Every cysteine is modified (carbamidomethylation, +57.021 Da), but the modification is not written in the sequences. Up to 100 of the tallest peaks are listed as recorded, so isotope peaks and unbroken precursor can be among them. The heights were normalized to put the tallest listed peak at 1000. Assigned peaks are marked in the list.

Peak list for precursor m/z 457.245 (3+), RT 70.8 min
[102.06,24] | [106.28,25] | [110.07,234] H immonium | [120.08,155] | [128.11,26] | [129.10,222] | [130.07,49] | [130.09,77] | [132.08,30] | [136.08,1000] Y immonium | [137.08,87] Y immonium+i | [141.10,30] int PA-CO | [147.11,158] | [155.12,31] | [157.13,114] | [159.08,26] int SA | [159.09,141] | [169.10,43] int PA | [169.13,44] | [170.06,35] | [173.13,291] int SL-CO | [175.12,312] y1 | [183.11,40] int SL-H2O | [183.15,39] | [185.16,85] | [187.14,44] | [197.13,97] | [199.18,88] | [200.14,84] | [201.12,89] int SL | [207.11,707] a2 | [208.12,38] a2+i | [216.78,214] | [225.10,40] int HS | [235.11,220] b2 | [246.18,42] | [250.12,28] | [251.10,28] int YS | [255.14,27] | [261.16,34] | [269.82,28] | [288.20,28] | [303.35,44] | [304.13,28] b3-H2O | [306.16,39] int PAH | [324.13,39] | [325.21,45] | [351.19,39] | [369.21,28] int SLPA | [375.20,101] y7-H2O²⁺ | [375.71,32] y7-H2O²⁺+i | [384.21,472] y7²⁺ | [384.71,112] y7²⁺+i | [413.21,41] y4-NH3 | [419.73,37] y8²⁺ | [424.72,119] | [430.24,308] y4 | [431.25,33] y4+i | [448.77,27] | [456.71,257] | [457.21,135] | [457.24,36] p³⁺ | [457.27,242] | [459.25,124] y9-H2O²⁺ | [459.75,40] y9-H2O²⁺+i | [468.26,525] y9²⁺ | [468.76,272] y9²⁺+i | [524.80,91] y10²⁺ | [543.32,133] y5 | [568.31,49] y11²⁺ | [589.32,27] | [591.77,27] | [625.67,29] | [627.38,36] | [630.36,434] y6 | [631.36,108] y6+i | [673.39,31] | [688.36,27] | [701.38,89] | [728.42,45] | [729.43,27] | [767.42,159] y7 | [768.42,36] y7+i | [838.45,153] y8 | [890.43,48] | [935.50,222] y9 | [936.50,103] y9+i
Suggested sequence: AYSLPAHSLPSAR [0.99]
Modified residues: none; Calculated mass: 1368.7150 Da; Explained intensity: 68%; Bond coverage: 9 of 12; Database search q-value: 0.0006; Residues whose order the peaks leave open: A1-Y2, P10-A12

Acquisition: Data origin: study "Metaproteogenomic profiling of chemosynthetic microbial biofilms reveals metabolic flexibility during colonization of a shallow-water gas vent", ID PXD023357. Experimental condition: organism: microbial mat metagenome (Epsilon- and Gammaproteobacteria); material: filamentous microbial biofilm; setting: shallow-water marine gas vent, about 3 m depth; extract: total protein, Laemmli buffer and urea, in-gel trypsin digest; method: label-free nanoLC-MS/MS, C18, Q Exactive HF, data-dependent acquisition. The sample was digested using trypsin.